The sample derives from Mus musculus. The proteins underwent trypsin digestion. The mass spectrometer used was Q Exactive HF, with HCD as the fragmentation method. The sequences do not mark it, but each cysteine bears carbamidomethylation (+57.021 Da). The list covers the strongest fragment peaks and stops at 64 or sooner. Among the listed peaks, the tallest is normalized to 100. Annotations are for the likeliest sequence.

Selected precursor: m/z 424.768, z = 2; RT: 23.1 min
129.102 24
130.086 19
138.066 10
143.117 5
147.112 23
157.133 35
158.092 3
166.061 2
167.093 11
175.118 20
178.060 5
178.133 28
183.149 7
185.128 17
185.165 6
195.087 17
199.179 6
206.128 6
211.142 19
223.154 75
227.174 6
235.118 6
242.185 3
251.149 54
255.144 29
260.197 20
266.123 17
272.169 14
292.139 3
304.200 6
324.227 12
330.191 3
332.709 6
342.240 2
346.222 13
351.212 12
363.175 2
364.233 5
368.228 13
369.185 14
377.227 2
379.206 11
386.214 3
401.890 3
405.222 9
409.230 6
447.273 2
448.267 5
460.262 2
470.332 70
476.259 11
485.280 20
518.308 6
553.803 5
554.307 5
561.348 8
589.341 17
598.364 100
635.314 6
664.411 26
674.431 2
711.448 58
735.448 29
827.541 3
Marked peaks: 129.102 -> y1-18, 130.086 -> y1-17, 147.112 -> y1, 157.133 -> a2, 185.128 -> b2, 242.185 -> y2-18, 260.197 -> y2, 266.123 -> AGH internal, 292.139 -> GHP internal, 304.200 -> y5(2+), 324.227 -> PLL internal, 332.709 -> y6(2+), 351.212 -> a4, 363.175 -> AGHP internal, 368.228 -> y7(2+), 379.206 -> b4, 405.222 -> GHPL internal, 448.267 -> a5, 470.332 -> y4, 476.259 -> b5, 561.348 -> a6, 589.341 -> b6, 664.411 -> y6, 735.448 -> y7
Best candidate: LAGHPLLK (prob. 99%)
Bond coverage: 7 of 7
Species: Mus musculus
Precursor neutral mass: 847.521 Da
Order not shown by the fragments: none
Apparently also in the isolation window: HLLVNPR/2 at m/z 424.76, with 175.118 -> y1, 251.149 -> b2, 272.169 -> y2, 364.233 -> b3, 386.214 -> y3, 485.280 -> y4, 598.364 -> y5, 711.448 -> y6